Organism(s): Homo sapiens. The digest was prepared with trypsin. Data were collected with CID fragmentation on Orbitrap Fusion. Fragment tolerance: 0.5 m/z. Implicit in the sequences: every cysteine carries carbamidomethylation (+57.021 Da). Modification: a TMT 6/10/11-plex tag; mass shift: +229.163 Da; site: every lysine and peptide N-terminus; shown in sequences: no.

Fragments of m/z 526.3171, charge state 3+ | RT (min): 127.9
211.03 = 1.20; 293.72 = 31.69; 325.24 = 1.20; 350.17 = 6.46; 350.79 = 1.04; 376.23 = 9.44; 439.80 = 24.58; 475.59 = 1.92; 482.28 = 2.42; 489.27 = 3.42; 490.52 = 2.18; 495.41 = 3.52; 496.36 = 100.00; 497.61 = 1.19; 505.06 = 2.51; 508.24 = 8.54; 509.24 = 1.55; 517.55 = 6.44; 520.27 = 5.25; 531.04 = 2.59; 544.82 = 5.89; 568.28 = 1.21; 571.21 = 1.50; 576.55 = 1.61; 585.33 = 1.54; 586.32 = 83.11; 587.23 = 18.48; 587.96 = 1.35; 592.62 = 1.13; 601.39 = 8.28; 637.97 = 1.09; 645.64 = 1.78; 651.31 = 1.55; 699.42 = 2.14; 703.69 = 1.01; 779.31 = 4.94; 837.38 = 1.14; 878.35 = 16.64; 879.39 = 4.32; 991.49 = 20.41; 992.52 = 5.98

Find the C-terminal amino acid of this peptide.
Residue: lysine (K).

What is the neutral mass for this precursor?
That works out to 1575.929 Da: (m/z − 1.00728) × 3.

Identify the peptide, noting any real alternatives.
GSFEEVLPLK
Confidence: 99%

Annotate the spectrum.
496.36	b7++
586.32	y3+
293.72	y3++
439.80	b6++
991.49	b7+
587.23	y3+ isotope
878.35	b6+
376.23	y1+
601.39	b9++
350.17	y4++
992.52	b7+ isotope
544.82	b8++
779.31	b5+
879.39	b6+ isotope
489.27	y2+
699.42	y4+

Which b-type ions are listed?
b5, b6, b7, b8 and b9.

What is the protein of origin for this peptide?
Ras-related and estrogen-regulated growth inhibitor (RERG, Q96A58), residues 90 to 99.

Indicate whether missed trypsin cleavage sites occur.
The peptide contains none.

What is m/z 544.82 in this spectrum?
m/z: 544.82 | Ion: b8++ | Description: the first 8 residues (GSFEEVLP), charge 2+